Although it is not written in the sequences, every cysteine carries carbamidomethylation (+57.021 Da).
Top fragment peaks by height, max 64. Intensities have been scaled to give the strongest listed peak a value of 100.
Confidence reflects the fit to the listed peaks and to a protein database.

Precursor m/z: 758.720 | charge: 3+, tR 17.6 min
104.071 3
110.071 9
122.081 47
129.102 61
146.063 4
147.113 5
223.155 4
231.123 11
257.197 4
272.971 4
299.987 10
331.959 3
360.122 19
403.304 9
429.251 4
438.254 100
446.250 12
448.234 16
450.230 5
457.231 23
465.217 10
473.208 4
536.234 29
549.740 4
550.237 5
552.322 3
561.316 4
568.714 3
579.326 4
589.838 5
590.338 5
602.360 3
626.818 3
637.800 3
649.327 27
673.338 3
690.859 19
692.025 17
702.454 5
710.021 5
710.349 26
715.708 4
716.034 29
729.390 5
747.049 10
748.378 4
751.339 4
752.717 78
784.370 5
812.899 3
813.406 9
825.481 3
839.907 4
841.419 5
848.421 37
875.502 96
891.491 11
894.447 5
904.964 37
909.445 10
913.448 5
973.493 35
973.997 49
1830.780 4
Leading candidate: EAKHIAEDSDRKYEEVARK (confidence 0.99)
PTMs: none
Chemical formula: C96H156N30O34
Share of listed intensity explained: 44%
Protein match: Tropomyosin beta chain (TPM2, P07951)
Taxon: Homo sapiens
Order taken from the database: S9-D10, R11-K12, Y13-E14, E15-R18
Peaks accounted for: immonium H = 110.071, y1-H2O = 129.102, y1 = 147.113, b4-H2O = 448.234, b5-H2O = 561.316, b5 = 579.326, y9²⁺ = 589.838, y9²⁺ iso1 = 590.338, y5 = 602.360, y16³⁺ = 649.327, b12²⁺ = 690.859, y17³⁺ = 692.025, y18³⁺ = 715.708, y12²⁺ = 748.378, p-H2O³⁺ = 752.717, y13²⁺ = 812.899, y14-NH3²⁺ = 839.907, y14²⁺ = 848.421, b8 = 894.447, y15²⁺ = 904.964, y16²⁺ = 973.493, y16²⁺ iso1 = 973.997

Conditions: Origin (species): Homo sapiens. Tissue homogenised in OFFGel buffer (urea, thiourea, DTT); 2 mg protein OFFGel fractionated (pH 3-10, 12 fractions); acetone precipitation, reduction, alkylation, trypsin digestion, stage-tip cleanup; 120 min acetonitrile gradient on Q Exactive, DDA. The sample: run type: fraction series; material: ureter tissue; clinical group: healthy; extract: whole tissue protein extract, OFFGel isoelectric focusing prefractionation, tryptic digest; method: Q Exactive, 120 min reversed-phase gradient, DDA; fraction: OFFGel fraction 2. The protein sample was treated with trypsin for digestion. Frag. method: HCD.